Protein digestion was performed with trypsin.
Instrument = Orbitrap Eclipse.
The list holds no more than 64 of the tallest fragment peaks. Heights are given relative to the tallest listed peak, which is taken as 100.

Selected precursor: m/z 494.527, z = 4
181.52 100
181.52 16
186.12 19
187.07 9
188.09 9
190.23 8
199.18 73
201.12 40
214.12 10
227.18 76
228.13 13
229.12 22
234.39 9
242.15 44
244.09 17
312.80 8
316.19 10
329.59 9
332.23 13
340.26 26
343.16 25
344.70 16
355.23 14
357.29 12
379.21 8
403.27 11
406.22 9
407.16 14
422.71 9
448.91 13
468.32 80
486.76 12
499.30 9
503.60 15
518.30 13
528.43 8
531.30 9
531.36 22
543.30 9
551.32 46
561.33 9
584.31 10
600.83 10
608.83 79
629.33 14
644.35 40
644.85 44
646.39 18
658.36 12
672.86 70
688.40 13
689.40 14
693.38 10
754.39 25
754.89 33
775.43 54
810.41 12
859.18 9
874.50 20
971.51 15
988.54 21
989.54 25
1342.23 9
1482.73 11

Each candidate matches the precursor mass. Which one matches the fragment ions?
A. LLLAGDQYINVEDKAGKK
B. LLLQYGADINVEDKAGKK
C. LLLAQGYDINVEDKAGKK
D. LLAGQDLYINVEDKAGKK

LLLQYGADINVEDKAGKK, choice B.

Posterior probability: 0.99
Fragment annotation:
m/z 186.12: int GK
m/z 187.07: int AD
m/z 199.18: a2
m/z 201.12: int DI-CO
m/z 214.12: int NV
m/z 227.18: b2
m/z 228.13: int IN
m/z 229.12: int DI
m/z 242.15: int LQ
m/z 244.09: int GAD
m/z 332.23: y3
m/z 340.26: b3
m/z 343.16: int DIN
m/z 355.23: int LLQ
m/z 379.21: y7-H2O^2
m/z 403.27: y4
m/z 406.22: y11^3
m/z 407.16: int YGAD
m/z 448.91: y13^3
m/z 468.32: b4
m/z 518.30: int LLQY
m/z 531.36: y5
m/z 551.32: y10^2
m/z 608.83: y11^2
m/z 644.35: y12^2
m/z 644.85: y12^2 isotope
m/z 646.39: y6
m/z 672.86: y13^2
m/z 688.40: b6
m/z 754.39: y14^2
m/z 754.89: y14^2 isotope
m/z 775.43: y7
m/z 874.50: y8
m/z 971.51: y9-NH3
m/z 988.54: y9
m/z 989.54: y9 isotope